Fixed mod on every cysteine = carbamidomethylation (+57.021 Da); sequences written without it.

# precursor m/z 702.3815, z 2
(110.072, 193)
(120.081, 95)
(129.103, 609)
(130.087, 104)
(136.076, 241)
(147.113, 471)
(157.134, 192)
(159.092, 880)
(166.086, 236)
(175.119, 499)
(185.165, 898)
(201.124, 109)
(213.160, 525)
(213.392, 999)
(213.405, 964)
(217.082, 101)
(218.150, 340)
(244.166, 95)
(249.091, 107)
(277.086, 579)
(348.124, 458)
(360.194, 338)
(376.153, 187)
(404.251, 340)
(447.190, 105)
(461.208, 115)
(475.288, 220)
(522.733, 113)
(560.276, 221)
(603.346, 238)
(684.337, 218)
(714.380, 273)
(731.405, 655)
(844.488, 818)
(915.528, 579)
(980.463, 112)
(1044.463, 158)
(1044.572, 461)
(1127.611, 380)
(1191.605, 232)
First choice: IVM[Oxidation]EAIQQASVAK (prob. 99%)
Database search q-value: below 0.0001; Protein match: Polyribonucleotide nucleotidyltransferase 1, mitochondrial (PNPT1, Q8TCS8); Position in protein: 570-582; Precursor neutral mass: 1402.748 Da
Peak assignments:
129.103: y1-H2O+
130.087: y1-NH3+
147.113: y1+
185.165: a2+
201.124: y2-NH3+
213.160: b2+
218.150: y2+
249.091: M[Oxidation]E-CO internal
277.086: M[Oxidation]E internal
348.124: M[Oxidation]EA internal
360.194: b3+
376.153: VM[Oxidation]E internal
404.251: y4+
447.190: VM[Oxidation]EA internal
461.208: M[Oxidation]EAI internal
475.288: y5+
560.276: b5+
603.346: y6+
714.380: y7-NH3+
731.405: y7+
844.488: y8+
915.528: y9+
1044.572: y10+
1127.611: y11-CH4SO+
1191.605: y11+

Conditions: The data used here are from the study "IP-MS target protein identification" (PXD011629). Sample details: material: SDS-PAGE gel band of immunoprecipitate; treatment: immunoprecipitation with monoclonal antibody; extract: antibody pull-down, in-gel digest. Protein digestion was performed with trypsin. Peptide fragmentation: HCD.